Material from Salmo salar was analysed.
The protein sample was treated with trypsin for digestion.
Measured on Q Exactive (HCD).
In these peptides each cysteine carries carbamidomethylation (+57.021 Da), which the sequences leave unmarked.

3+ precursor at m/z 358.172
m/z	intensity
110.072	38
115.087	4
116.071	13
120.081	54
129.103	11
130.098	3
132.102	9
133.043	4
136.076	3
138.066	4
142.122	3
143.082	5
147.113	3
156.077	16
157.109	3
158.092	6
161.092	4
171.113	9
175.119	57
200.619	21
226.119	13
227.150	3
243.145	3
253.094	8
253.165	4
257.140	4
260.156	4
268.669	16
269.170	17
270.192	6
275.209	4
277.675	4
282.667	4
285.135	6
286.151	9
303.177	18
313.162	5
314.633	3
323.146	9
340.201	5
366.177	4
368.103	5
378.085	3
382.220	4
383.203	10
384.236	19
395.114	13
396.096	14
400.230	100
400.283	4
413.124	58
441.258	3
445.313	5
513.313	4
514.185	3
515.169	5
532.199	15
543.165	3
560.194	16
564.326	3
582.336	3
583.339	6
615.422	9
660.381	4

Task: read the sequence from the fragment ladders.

The precursor ion at m/z 358.172 carries charge 3+, so its neutral mass is 1071.494 Da.

For the y series, read from the C-terminus and start from water plus a proton (19.018):
y1 175.119: +156.101 = R
y2 303.177: +128.058 = Q
y3 400.230: +97.053 = P
y4 513.313: +113.083 = L/I
y5 660.381: +147.068 = F
From the final y ion to the whole peptide (MH+): 412.12 = unidentified residues

b ions: N-terminus first, starting mass one proton (1.007):
b(n) 413.124: +412.117 = unidentified residues
b(n) 560.194: +147.070 = F

These singly charged ions give only part of the sequence: {412.117}FLPQR. L = Leu or Ile.

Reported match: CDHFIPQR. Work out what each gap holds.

C[Carbamidomethyl]DH weighs 412.117, for the gap of 412.117.
The peptide's calculated mass is 1071.492 Da.

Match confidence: very high, 99%
Fragment matches:
ion	m/z
imm. H	110.072
imm. F	120.081
a(1)+	133.043
y(1)-H2O+	157.109
y(1)-NH3+	158.092
y(1)+	175.119
y(3)++	200.619
internal PQ	226.119
internal DH	253.094
internal HF-CO	257.140
internal HF	285.135
y(2)-NH3+	286.151
y(2)+	303.177
y(3)-H2O+	382.220
y(3)-NH3+	383.203
b(3)-H2O+	395.114
y(3)+	400.230
b(3)+	413.124
y(4)+	513.313
a(4)+	532.199
b(4)+	560.194
y(5)+	660.381